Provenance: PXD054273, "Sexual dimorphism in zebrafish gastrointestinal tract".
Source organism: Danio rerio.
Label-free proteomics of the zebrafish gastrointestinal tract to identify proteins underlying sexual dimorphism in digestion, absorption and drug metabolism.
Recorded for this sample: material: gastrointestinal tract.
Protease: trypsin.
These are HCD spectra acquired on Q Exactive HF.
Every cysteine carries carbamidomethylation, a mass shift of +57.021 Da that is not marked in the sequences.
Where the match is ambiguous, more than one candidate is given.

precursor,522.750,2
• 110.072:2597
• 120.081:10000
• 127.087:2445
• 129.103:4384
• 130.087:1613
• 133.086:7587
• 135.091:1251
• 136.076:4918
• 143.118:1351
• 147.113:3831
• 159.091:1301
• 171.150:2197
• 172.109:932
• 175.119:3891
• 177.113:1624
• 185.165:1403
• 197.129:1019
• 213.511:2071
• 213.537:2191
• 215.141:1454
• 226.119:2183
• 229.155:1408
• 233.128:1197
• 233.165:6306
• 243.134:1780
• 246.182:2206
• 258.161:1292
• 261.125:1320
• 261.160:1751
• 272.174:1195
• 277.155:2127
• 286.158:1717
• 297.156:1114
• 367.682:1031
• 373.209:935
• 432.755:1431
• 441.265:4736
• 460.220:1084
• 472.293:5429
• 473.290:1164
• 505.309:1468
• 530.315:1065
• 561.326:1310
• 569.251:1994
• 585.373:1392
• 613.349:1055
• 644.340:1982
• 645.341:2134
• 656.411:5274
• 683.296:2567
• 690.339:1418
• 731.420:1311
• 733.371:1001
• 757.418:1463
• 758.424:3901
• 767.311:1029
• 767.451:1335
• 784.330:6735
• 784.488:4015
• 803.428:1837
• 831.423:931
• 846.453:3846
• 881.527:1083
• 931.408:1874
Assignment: LFTNFCSR
Probability correct: 99%
Modified residues: only the fixed ones; Formula: C46H69N13O13S; Backbone bonds with an ion: 5 of 7; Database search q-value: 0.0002; Protein's organism: Danio rerio; Observed mass: 1043.485 Da
Assignments:
120.081: immonium F
233.165: a2
175.119: y1
683.296: y5
569.251: y4
931.408: y7
261.160: b2
767.311: y6-NH3